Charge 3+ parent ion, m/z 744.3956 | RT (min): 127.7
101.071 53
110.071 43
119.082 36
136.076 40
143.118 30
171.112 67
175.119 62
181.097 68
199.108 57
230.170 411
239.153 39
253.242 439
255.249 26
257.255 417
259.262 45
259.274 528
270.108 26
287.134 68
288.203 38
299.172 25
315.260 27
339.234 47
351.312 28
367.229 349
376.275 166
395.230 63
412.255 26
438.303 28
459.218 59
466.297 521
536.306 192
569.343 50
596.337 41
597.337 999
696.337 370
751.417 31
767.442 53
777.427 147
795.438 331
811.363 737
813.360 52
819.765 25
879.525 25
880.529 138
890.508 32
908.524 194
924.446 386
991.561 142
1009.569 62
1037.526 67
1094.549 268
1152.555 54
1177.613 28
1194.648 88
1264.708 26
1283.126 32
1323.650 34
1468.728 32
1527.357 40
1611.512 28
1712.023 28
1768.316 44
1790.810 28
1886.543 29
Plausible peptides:
1) (+229.16)-HVMPTLTQGLIDC(+57.02)C(+57.02)K(+229.16) (0.99)
Modifications: a TMT 6/10/11-plex tag on the N-terminus, carbamidomethylation on C13, carbamidomethylation on C14 and a TMT 6/10/11-plex tag on K15; Intensity explained: 72%; Source protein: Adenylate kinase (MGAL_10B025828, A0A8B6CT20); Protein's organism: Mytilus galloprovincialis; Measured neutral mass: 2230.165 Da
Ions assigned: 376.275 y1, 536.306 y2, 696.337 y3, 811.363 y4, 924.446 y5, 1037.526 y6, 1094.549 y7, 1323.650 y9, 367.229 b1, 466.297 b2, 597.337 b3, 299.172 b3++, 795.438 b5, 908.524 b6, 1009.569 b7, 1194.648 b9, 777.427 b5-H2O, 890.508 b6-H2O, 991.561 b7-H2O, 1177.613 b9-NH3, 339.234 a1, 438.303 a2, 569.343 a3, 767.442 a5, 880.529 a6, 143.118 internal GL-CO, 171.112 internal GL, 181.097 internal PT-H2O, 199.108 internal PT, 287.134 internal TQG, 412.255 internal QGLI, 101.071 Q immonium, 110.071 H immonium, 230.170 whole tag

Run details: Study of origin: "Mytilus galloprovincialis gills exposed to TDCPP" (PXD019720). The biological material was derived from Mytilus galloprovincialis. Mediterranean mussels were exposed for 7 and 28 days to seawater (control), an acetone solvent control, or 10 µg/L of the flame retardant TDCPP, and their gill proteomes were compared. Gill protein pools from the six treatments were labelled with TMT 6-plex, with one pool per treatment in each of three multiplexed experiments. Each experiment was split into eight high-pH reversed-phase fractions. The sample: run type: fraction series; material: gills; mixed conditions: control, solvent control (acetone) and TDCPP 10 µg/L at 7 and 28 days; extract: high pH reversed-phase peptide fraction; fraction: fraction 7. The digest was prepared with trypsin. Recorded on LTQ Orbitrap Elite.